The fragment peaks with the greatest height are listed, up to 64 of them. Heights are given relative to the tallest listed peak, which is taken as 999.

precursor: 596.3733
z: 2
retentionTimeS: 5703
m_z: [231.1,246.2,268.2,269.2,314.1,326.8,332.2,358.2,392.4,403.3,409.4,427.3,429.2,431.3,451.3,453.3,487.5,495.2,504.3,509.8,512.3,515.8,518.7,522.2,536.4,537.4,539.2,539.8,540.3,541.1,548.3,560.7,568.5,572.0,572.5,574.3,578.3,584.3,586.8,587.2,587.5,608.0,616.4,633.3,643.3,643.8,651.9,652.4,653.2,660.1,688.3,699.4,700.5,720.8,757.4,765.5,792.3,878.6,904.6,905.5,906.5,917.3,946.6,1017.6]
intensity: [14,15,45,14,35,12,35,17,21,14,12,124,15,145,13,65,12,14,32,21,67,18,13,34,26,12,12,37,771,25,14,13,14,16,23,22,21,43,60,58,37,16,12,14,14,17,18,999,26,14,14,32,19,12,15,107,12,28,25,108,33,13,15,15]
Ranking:
#1 LAELLPPLVAR: 99%
Formula: C56H98N14O14
Error: -5.6 ppm
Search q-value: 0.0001
Protein match: Calponin-homology (CH) domain-containing protein (AB1Y20_010814, A0AB34ISG1)
Stretches of unproven order: P6-R11
Peak annotations: b3 314.1; b4 427.3; y8-NH3 2+ or y8-H2O 2+ 431.3; y9 2+ 504.3; a5 512.3; b5-H2O 522.2; y10 2+ 539.8; b5 540.3; precursor-H2O 2+ 587.5; y6 652.4; y7 765.5; y8 878.6

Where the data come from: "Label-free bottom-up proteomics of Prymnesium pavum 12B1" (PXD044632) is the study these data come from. Derived from Prymnesium parvum. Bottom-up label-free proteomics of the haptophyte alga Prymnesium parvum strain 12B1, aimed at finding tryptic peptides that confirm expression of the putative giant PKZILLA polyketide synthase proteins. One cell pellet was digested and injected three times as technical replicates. Digestion: trypsin. MS2 spectra: CID, acquired on Orbitrap Fusion. Fragment masses are of low resolution, good to about 0.5 m/z.